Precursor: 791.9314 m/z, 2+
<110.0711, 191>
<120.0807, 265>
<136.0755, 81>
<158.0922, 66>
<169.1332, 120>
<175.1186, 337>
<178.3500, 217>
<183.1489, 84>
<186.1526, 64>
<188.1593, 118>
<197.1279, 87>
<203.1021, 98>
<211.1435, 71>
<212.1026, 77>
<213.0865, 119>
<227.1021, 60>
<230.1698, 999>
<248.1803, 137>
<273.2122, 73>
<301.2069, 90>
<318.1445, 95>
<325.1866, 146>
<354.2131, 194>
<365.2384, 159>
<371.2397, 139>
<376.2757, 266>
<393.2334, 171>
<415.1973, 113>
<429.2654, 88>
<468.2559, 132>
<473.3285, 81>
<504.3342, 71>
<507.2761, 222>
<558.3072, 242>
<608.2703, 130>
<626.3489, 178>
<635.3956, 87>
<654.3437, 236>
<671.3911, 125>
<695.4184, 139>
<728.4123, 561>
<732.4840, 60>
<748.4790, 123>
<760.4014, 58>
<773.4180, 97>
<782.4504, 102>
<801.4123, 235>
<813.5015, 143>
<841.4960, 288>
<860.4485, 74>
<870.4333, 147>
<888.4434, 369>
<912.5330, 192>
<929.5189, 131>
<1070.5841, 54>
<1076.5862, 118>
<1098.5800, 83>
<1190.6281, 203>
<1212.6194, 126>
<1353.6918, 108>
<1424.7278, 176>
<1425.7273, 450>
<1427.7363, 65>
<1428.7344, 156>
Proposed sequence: (tmt)-YNFFSPLNPVR
Assignment confidence: very high, 99%
Could also be: n/a
Modifications: a TMT 6/10/11-plex tag on the N-terminus; Calculated monoisotopic mass: 1581.8507 Da; Matched intensity: 50%; Bonds covered: 8 of 10; Precursor neutral mass: 1581.848 Da; Specificity: one end was not made by the enzyme
Assignments:
| m/z | ion |
|---|---|
| 120.0807 | Imm-F |
| 136.0755 | Imm-Y |
| 158.0922 | y1-NH3 |
| 175.1186 | y1 |
| 230.1698 | cleaved tag |
| 325.1866 | int. PLN |
| 354.2131 | y3-NH3 |
| 365.2384 | a1 |
| 371.2397 | y3 |
| 393.2334 | b1 |
| 468.2559 | y4-NH3 |
| 507.2761 | b2 |
| 626.3489 | a3 |
| 654.3437 | b3 |
| 695.4184 | y6 |
| 773.4180 | a4 |
| 782.4504 | y7 |
| 801.4123 | b4 |
| 860.4485 | a5 |
| 870.4333 | b5-H2O |
| 888.4434 | b5 |
| 929.5189 | y8 |
| 1070.5841 | a7 |
| 1076.5862 | y9 |
| 1098.5800 | b7 |
| 1190.6281 | y10 |
| 1212.6194 | b8 |

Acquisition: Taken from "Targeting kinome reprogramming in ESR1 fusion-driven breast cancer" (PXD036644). Species in the dataset: Homo sapiens and Mus musculus. Sample conditions: material: patient-derived xenograft tumor; clinical group: ER-positive breast cancer; fraction: 05. The digestion used trypsin. Instrument: LTQ Orbitrap (fragmentation by HCD).